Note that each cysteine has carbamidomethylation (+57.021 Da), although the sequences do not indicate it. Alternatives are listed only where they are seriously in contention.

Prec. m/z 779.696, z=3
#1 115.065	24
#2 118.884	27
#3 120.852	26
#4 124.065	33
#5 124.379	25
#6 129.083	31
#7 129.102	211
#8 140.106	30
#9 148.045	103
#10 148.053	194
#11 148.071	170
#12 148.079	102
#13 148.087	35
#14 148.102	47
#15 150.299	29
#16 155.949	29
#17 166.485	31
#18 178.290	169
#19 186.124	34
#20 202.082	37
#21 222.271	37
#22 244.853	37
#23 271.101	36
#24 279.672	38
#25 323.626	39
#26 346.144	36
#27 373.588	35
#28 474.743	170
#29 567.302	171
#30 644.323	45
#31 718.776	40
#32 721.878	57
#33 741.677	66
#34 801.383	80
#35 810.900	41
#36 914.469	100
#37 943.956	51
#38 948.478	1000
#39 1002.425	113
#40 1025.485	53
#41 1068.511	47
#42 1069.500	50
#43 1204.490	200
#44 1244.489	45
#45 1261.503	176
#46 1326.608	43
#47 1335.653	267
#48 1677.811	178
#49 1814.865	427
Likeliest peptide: NSSYAHGGLDSN[+0.9840]GKPADAVYGQK
Probability correct: 90%
Other candidates: -
Modified residues: deamidation on N12
Formula: C99H149N29O37
Theoretical neutral mass: 2336.0669 Da
Source protein: Ras GTPase-activating protein-binding protein 1 (G3bp1, P97855)
Observed mass: 2336.066 Da
Residues the ladder does not order: S3-A5, G8-D10, S11-N12, P15-K23
Fragment ions: y1-H2O+ 129.10, int GK 186.12, b2+ 202.08, b3-H2O+ 271.10, y9++ 474.74, y11++ 567.30, y22+++ 741.68, y16++ 810.90, y9+ 948.48, b10+ 1002.43, y21++ 1068.51, b12+ 1204.49, b13-NH3+ 1244.49, b13+ 1261.50, y13+ 1335.65, y17+ 1677.81, y18+ 1814.87

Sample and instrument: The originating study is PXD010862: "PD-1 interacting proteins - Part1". The sample originates from Mus musculus. The sample: material: CD4+ effector T cells; extract: Strep-Tactin affinity purification of PD-1 complexes. Digestion of the proteins employed trypsin. Measurements were performed with Orbitrap Fusion Lumos as the instrument. The peak lists were processed by MaxQuant, which moves fragments of known charge to their 1+ m/z.